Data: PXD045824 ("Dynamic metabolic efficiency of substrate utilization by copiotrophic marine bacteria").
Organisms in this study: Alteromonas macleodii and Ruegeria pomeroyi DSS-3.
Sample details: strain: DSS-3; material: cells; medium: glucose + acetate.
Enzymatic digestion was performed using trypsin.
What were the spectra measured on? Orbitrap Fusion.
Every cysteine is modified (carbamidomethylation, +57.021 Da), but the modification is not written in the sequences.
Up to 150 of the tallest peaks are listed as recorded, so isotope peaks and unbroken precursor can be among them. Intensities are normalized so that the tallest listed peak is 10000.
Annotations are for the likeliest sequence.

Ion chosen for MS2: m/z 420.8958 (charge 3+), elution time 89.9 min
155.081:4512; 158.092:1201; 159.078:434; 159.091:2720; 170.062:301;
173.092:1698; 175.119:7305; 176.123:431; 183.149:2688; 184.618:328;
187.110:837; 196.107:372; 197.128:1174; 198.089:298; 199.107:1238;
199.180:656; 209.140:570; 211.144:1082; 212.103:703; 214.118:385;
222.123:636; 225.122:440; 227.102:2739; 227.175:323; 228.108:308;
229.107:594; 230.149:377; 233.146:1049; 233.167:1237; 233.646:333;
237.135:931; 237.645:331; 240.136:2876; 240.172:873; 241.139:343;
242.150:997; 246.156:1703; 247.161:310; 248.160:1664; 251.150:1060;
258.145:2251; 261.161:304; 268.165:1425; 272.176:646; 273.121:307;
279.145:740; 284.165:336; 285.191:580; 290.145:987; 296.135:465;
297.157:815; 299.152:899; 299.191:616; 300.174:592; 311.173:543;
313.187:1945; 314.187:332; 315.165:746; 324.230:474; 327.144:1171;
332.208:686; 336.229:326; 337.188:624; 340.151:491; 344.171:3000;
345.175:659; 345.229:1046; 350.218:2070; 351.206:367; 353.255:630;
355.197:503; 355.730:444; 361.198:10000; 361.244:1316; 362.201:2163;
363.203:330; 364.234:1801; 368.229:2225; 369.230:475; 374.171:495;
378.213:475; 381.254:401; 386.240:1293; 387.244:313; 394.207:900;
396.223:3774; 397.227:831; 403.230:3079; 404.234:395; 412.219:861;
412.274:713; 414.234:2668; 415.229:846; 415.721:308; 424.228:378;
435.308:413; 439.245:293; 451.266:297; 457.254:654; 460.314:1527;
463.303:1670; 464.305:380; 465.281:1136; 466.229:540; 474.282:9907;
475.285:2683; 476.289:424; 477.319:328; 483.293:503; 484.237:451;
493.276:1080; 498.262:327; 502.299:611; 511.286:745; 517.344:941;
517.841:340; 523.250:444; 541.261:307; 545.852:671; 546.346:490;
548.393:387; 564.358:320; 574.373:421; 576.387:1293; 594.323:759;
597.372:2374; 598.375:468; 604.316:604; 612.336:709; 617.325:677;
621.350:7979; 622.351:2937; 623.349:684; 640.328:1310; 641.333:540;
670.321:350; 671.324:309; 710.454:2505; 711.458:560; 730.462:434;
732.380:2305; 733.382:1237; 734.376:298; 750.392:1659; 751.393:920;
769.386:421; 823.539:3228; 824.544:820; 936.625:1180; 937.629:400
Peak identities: 175.119 [y1 +R], 361.198 [y2 +W], 474.282 [y3 +L], 237.645 [y3 2+], 621.350 [y4 +F], 750.392 [y5 +E], 424.228 [y6 2+ +P], 258.145 [b2 +EK], 315.165 [b3 +G], 414.234 [b4 +V], 511.286 [b5 +P], 640.328 [b6 +E], 158.092 [y1-NH3], 344.171 [y2-NH3], 457.254 [y3-NH3], 732.380 [y5-H2O], 240.136 [b2-H2O], 297.157 [b3-H2O], 396.223 [b4-H2O], 199.107 [b4-NH3 2+], 493.276 [b5-H2O], 769.386 [b7-H2O], 230.149 [a2], 386.240 [a4], 483.293 [a5], 612.336 [a6], 197.128 [int. VP], 227.102 [int. PE], 233.167 [int. FL-CO], 261.161 [int. FL], 285.191 [int. KGV], 374.171 [int. PEF], 159.091 [immonium W], 176.123 [y1 iso1], 228.108 [int. PE iso1], 241.139 [b2-H2O iso1], 345.175 [y2-NH3 iso1], 362.201 [y2 iso1], 363.203 [y2 iso2], 387.244 [a4 iso1], 397.227 [b4-H2O iso1], 475.285 [y3 iso1], 476.289 [y3 iso2], 622.351 [y4 iso1], 623.349 [y4 iso2], 641.333 [b6 iso1], 733.382 [y5-H2O iso1], 751.393 [y5 iso1]
Assignment: EKGVPEFLWR
Probability: 99%
Modified residues: none
Formula: C60H89N15O15
Cleavages seen: 8 of 9
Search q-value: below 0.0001
From protein: Vitamin B12-dependent ribonucleotide reductase (nrdJ, Q5LRJ1)
Protein positions: 74-83
Precursor neutral mass: 1259.666 Da
Residues whose order the peaks leave open: E1-K2
Looks chimeric with: ATGPILLHVLTK/3 at m/z 421.60, with 173.092 [b2], 248.160 [y2], 361.244 [y3], 460.314 [y4], 597.372 [y5], 710.454 [y6], 823.539 [y7], 936.625 [y8]